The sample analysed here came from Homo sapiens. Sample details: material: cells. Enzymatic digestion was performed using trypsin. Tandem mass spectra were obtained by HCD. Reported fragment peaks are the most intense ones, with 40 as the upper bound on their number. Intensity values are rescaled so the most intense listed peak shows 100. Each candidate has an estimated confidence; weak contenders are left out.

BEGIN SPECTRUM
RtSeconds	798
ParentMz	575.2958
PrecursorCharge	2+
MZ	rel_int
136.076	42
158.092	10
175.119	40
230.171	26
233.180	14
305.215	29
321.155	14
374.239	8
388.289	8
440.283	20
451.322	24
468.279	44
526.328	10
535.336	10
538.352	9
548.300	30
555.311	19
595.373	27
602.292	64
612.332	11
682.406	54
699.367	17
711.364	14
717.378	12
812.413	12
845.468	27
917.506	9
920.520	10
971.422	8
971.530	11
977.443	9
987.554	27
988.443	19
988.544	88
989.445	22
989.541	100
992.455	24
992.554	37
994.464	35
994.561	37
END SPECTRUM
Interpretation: [TMTpro]-AGDYTYR (firm)
PTMs: a TMTpro tag on the N-terminus
Molecular formula: C45[13C]7H77N11[15N]2O16
Calculated mass: 1148.5787 Da
Mass error: -1.4 ppm
Bond coverage: 4 of 6
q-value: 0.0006
Protein match: Zinc finger CCCH domain-containing protein 7B (ZC3H7B, Q9UGR2)
Protein positions: 436-442
Protein's organism: Homo sapiens
Explained peaks: immonium Y 136.076; y1-NH3+ 158.092; y1+ 175.119; whole tag 305.215; y2-NH3+ 321.155; b3+ 548.300; y4+ 602.292; b4+ 711.364; b5+ 812.413